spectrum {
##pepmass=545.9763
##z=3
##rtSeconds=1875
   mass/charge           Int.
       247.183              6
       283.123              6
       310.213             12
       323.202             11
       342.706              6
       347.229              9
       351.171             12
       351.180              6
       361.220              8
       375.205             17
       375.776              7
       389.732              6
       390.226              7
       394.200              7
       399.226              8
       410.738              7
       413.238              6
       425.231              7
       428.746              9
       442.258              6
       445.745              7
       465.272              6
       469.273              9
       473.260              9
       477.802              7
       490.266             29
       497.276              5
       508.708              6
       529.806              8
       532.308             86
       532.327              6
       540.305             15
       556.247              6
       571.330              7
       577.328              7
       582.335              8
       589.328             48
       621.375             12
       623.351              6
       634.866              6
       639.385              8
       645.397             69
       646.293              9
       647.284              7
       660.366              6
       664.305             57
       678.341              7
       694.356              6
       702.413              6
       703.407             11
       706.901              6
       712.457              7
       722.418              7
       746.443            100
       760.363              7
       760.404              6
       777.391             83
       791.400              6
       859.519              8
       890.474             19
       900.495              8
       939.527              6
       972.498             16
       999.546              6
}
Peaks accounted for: [(347.229, "y3 +TVK"), (532.308, "y5 +GQ"), (645.397, "y6 +I"), (323.202, "y6^2"), (746.443, "y7 +T"), (859.519, "y8 +L"), (351.180, "b3 +VNH"), (664.305, "b6 +PSE"), (777.391, "b7 +I"), (890.474, "b8 +L"), (445.745, "b8^2"), (477.802, "y9-H2O^2"), (634.866, "y12-NH3^2"), (760.404, "y14-NH3^2"), (646.293, "b6-H2O"), (647.284, "b6-NH3"), (760.363, "b7-NH3"), (540.305, "p-NH3^3")]
Candidate peptides: {"VNHPSEILTIGQTVK": "very high"}
Modified residues: none; Chemical formula: C72H122N20O23; Monoisotopic mass: 1634.8992 Da; Precursor mass error: +4.8 ppm; Matched intensity: 55%; Bond coverage: 7 of 14; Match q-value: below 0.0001; Order not shown by the fragments: V1-H3, P4-E6, G11-Q12, T13-K15

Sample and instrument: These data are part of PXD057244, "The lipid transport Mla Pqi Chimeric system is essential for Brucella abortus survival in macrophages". Material from Brucella abortus was analysed. Sample details: material: cell lysate; extract: Strep-tag affinity pull-down of MpcA (MagStrep XT beads). Protease for the digest: trypsin. Instrument = timsTOF Pro.